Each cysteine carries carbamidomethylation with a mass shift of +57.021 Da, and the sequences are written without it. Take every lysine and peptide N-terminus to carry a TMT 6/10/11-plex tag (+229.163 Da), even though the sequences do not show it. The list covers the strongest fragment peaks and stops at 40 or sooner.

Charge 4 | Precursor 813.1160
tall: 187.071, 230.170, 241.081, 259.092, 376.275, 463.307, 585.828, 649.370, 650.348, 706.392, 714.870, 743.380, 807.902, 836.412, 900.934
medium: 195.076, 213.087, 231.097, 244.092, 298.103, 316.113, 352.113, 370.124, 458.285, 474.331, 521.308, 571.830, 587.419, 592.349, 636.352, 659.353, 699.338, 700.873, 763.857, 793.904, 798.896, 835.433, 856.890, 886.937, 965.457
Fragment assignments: 376.275 is y1 +K, 463.307 is y2 +S, 592.349 is y3 +E, 649.370 is y4 +G, 706.392 is y5 +G, 835.433 is y6 +E, 458.285 is b4²⁺, 699.338 is b8²⁺, 763.857 is b9²⁺ +E, 856.890 is b11²⁺ +GE, 521.308 is b6-H3PO4²⁺, 585.828 is b7-H3PO4²⁺, 650.348 is b8-H3PO4²⁺, 714.870 is b9-H3PO4²⁺, 743.380 is b10-H3PO4²⁺, 807.902 is b11-H3PO4²⁺, 836.412 is b12-H3PO4²⁺, 900.934 is b13-H3PO4²⁺, 965.457 is b14-H3PO4²⁺, 187.071 is EG internal, 231.097 is EE-CO internal, 241.081 is EE-H2O internal, 244.092 is GEG internal, 259.092 is EE internal, 298.103 is EEG-H2O internal, 316.113 is EEG internal, 230.170 is tag ion
Plausible peptides:
  KAEQGS(+79.97)EEEGEGEEEEEEGGESK [near certain]
Mods: phosphorylation on S6
Elemental formula: C120[13C]12H209N29[15N]3O60P
Precursor error: +0.3 ppm
Bonds covered: 10 of 22
Organism: Homo sapiens
Order taken from the database: K1-Q4, G5-E8, G10-E11, G12-E17

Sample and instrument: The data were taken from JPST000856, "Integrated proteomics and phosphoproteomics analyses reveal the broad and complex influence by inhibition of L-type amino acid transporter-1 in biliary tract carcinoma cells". Sample source (organism): Homo sapiens. Sample conditions: strain: KKU-055; material: biliary tract cancer cells; extract: whole proteome. Digestion enzyme: trypsin. The experiment used Q Exactive as its mass spectrometer.